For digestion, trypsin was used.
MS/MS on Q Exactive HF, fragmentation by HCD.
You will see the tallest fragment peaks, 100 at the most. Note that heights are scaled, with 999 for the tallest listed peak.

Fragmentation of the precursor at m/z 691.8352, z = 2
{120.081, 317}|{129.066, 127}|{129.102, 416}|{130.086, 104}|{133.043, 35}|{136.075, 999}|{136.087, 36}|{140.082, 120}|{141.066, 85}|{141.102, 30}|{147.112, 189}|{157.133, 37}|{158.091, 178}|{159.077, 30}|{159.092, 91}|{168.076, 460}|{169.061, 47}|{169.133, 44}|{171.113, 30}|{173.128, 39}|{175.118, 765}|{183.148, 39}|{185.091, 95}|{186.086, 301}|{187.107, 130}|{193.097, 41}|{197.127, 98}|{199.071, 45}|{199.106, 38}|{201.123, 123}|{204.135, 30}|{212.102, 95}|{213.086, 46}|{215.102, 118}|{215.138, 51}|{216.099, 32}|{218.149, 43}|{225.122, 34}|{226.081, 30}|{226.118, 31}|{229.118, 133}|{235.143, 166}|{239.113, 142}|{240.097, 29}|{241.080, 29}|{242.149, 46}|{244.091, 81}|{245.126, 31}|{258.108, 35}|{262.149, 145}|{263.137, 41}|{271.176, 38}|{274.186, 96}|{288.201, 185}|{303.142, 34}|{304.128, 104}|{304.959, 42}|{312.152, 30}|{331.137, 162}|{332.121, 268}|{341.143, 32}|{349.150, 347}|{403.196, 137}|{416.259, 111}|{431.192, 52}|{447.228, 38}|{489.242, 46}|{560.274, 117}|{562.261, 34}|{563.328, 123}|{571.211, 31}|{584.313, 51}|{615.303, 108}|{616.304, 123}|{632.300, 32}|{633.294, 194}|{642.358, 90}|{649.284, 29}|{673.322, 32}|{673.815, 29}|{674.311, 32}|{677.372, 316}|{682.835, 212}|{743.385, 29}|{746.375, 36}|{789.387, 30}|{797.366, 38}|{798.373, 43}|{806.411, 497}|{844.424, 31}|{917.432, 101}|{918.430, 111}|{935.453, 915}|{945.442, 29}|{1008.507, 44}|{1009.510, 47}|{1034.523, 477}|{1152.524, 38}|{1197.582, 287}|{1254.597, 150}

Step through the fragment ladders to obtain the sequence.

The neutral mass of the precursor (m/z 691.8352, 2+) is 1381.656 Da.

y ions in order from the C-terminus, measured from water plus a proton (19.018):
y1 175.118: +156.100 = R
y2 288.201: +113.083 = L/I
y3 416.259: +128.058 = Q
y4 563.328: +147.069 = F
y5 677.372: +114.044 = N
y6 806.411: +129.039 = E
y7 935.453: +129.042 = E
y8 1034.523: +99.070 = V
y9 1197.582: +163.059 = Y
y10 1254.597: +57.015 = G
From the last y ion to the whole peptide (MH+): 128.07 = Q

Stepping through the b ions from the N-terminus, beginning from a proton (1.007):
b2 186.086: +185.079 = a gap that may be A + N, or G + Q (this step gives no order)
b3 349.150: +163.064 = Y

The spectrum matches QGYVEENFQIR, whose calculated mass is 1381.663 Da. The ladders do not distinguish L from I.

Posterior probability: 0.99
Peak identities:
y1: 175.118
y2: 288.201
y3: 416.259
y4: 563.328
y5: 677.372
y6: 806.411
y7: 935.453
y8: 1034.523
y9: 1197.582
y10: 1254.597
b2: 186.086
b3: 349.150
y2-NH3: 271.176
y6-NH3: 789.387
y7-NH3: 918.430
b2-H2O: 168.076
b2-NH3: 169.061
b3-H2O: 331.137
b3-NH3: 332.121
b4-NH3: 431.192
a2: 158.091
prec-H2O++: 682.835
int. VE-CO: 201.123
int. EN-H2O: 226.081
int. VE: 229.118
int. YV-CO: 235.143
int. QI: 242.149
int. EN: 244.091
int. YV: 263.137
imm F: 120.081
imm Y: 136.075